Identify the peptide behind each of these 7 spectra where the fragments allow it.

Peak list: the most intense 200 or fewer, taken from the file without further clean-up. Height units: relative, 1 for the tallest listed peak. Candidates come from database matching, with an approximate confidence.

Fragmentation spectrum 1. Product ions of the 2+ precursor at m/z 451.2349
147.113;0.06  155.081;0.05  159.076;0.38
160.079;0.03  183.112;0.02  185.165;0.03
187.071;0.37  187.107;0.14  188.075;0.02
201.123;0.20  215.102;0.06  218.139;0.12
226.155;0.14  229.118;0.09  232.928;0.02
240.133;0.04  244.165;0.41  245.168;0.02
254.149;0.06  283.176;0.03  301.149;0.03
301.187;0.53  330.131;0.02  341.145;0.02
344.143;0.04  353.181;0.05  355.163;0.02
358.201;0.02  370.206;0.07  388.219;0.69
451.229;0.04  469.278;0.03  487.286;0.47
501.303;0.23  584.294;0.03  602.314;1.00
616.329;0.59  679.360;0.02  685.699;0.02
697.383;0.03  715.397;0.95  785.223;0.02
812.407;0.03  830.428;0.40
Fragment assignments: -
Assignment: unidentified

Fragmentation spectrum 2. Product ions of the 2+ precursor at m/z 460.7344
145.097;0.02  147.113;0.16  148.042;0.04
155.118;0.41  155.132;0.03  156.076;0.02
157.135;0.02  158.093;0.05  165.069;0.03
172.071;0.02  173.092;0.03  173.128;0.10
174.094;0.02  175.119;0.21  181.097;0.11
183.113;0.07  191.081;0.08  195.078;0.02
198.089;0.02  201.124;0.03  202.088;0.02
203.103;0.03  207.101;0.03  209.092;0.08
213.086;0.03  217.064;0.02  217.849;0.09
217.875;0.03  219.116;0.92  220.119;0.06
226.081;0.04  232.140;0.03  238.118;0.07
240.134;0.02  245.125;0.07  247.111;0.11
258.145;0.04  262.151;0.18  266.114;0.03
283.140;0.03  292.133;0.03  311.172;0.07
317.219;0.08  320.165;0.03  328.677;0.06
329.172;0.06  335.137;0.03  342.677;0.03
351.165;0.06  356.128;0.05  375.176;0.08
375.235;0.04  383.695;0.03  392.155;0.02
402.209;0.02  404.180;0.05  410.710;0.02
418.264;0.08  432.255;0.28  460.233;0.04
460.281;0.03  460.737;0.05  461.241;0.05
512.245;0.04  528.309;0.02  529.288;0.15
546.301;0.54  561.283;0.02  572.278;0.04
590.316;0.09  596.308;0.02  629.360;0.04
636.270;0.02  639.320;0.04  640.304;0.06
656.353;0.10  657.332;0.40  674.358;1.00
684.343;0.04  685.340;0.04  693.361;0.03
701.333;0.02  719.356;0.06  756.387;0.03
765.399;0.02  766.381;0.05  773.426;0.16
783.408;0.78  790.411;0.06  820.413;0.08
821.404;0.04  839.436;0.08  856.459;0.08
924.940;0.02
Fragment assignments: y1-17 (158.093); internal NG (172.071); internal LS-28 (173.128); y1 (175.119); b2-64 (183.113); internal LS (201.124); a2 (219.116); a2+i (220.119); internal GLS-18 (240.134); y2-17 (245.125); b2 (247.111); internal GLS (258.145); y2 (262.151); b3-64 (311.172); y6-18^2 (328.677); y6-17^2 (329.172); y3 (375.235); y4 (432.255); p^2 (460.737); p^2+i (461.241); y5 (546.301); y6-18 (656.353); y6-17 (657.332); y6 (674.358); y7 (773.426)
Assignment: M[Oxidation]VQNGLSR
Confidence: 99%

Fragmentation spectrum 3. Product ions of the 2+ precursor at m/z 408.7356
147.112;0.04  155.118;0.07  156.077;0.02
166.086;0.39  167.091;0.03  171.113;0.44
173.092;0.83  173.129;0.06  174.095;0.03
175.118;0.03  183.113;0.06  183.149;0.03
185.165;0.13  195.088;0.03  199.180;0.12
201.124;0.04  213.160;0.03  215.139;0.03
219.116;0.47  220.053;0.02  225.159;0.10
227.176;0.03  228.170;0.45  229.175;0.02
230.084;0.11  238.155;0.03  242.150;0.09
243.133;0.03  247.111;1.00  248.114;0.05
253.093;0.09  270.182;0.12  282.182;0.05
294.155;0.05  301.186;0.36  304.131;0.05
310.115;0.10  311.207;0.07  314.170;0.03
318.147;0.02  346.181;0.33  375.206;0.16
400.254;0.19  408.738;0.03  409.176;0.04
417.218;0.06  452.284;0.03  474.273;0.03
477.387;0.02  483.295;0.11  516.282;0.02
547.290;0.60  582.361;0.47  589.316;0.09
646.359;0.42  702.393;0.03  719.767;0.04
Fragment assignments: b2 (171.113); y2 (173.092); y2+i (174.095); b3 (270.182); y3 (301.186); internal VM[Oxidation]V (346.181); internal M[Oxidation]VK (375.206); y4 (400.254); p^2 (408.738); b4 (417.218); b5-64 (452.284); internal VM[Oxidation]VK (474.273); y5-64 (483.295); b5 (516.282); y5 (547.290); y6-64 (582.361); y6 (646.359)
Assignment: GLVM[Oxidation]VKPG
Confidence: 99%

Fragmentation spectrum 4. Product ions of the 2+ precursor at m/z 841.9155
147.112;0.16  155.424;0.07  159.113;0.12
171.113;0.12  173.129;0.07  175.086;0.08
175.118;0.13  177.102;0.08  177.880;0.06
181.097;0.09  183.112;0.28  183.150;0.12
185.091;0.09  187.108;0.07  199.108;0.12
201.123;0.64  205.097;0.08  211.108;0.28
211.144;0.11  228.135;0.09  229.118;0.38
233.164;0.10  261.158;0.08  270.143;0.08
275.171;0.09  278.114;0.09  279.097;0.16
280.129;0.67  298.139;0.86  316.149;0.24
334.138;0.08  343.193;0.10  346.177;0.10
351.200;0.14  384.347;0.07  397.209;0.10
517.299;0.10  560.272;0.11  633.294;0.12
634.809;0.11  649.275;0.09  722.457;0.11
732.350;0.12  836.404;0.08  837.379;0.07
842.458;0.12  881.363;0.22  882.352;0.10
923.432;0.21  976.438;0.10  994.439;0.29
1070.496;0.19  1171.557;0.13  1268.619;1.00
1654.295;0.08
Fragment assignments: y1 (147.112); internal VS-28 (159.113); internal PT-28 (171.113); internal PT-18 (181.097); internal VS (187.108); internal PT (199.108); a2 (201.123); b2-18 (211.108); b2 (229.118); y2 (275.171); internal SW[Trp->Kynurenin] (278.114); b3-18 (298.139); b3 (316.149); internal PTF (346.177); b4-18 (397.209); y4 (517.299); y10^2 (634.809); y6 (836.404); y7 (923.432); y8 (1070.496); y9 (1171.557); y10 (1268.619)
Assignment: EVSVPTFSW[Trp->Kynurenin]EEIQK
Confidence: 85%
Alternative assignments: other (15%)

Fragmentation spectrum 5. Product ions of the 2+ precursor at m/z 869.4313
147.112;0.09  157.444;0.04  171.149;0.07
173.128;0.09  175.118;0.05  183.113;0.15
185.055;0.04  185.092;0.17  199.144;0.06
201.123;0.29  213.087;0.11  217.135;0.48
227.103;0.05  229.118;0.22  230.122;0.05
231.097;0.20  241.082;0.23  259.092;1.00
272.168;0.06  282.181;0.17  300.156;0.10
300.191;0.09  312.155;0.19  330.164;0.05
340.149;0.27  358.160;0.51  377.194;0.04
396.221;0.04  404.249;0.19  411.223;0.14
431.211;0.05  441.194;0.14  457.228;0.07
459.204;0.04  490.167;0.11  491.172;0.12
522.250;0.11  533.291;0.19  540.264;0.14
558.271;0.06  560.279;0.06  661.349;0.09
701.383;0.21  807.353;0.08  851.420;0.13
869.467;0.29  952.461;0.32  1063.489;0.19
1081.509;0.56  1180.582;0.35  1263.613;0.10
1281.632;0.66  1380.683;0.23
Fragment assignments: y1 (147.112); internal VV-28 (171.149); internal VT-28 (173.128); internal VT-18 (183.113); internal VV (199.144); internal VT (201.123); internal EV (229.118); internal EV+i (230.122); a2 (231.097); b2-18 (241.082); b2 (259.092); internal VVT-18 (282.181); internal VVT (300.191); a3 (330.164); b3-18 (340.149); b3 (358.160); y4 (404.249); internal TVET (431.211); b4 (457.228); y5 (533.291); b5-18 (540.264); b5 (558.271); y6 (661.349); y7 (851.420); y8 (952.461); y9 (1081.509); y10 (1180.582); y11-18 (1263.613); y11 (1281.632)
Assignment: EEVVTVETW[Trp->Kynurenin]QEGSLK
Confidence: 90%

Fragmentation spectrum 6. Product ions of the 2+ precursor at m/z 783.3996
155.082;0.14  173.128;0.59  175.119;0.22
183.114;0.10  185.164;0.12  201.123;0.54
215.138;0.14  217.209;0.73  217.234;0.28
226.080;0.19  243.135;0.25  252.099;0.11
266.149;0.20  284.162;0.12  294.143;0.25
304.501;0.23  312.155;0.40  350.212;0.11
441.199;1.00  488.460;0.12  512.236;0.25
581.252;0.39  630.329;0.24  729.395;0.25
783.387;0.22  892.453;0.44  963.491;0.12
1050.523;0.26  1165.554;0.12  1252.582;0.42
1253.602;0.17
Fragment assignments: a2 (173.128); y1 (175.119); b2-18 (183.114); b2 (201.123); y6 (630.329); y7 (729.395); y8 (892.453); y9 (963.491); y10 (1050.523); y11 (1165.554); y12 (1252.582)
Assignment: SLISDSAYVAQNAAR
Confidence: 99%

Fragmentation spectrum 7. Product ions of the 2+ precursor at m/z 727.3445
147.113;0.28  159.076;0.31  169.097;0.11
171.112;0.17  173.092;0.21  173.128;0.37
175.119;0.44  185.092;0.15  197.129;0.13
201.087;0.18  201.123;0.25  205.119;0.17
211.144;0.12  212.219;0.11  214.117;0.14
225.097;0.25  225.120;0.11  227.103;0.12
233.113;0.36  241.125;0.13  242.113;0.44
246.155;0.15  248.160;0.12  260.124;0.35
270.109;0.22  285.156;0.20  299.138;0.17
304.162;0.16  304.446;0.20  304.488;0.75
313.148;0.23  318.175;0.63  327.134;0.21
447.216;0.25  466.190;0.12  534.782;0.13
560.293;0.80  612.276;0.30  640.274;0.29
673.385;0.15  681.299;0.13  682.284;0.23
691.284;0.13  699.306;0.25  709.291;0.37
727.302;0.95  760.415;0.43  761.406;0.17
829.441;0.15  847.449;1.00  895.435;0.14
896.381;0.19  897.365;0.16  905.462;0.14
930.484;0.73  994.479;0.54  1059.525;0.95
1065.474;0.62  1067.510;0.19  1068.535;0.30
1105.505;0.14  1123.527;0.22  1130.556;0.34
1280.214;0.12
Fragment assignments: b2 (159.076); y1 (175.119); b3-18 (242.113); b3 (260.124); b4-18 (313.148); y2 (318.175); y3 (447.216); y4 (560.293); y5 (673.385); y6 (760.415); y7-18 (829.441); y7 (847.449); y8-64 (930.484); y8 (994.479); y9-64 (1059.525); y9-18 (1105.505); y9 (1123.527); y10-64 (1130.556)
Assignment: TGTAEM[Oxidation]SSILEE[Methyl]R
Confidence: 55%
Alternative assignments: TGTAEM[Oxidation]SSILE[Methyl]ER (30%)
These differ only in where the modification sits.

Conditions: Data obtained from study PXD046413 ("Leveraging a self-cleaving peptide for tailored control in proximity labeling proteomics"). Biological source: Homo sapiens. The sample was digested using trypsin. The instrument used was Q Exactive HF. Where isotope peaks gave a fragment's charge, it was converted to its singly charged m/z.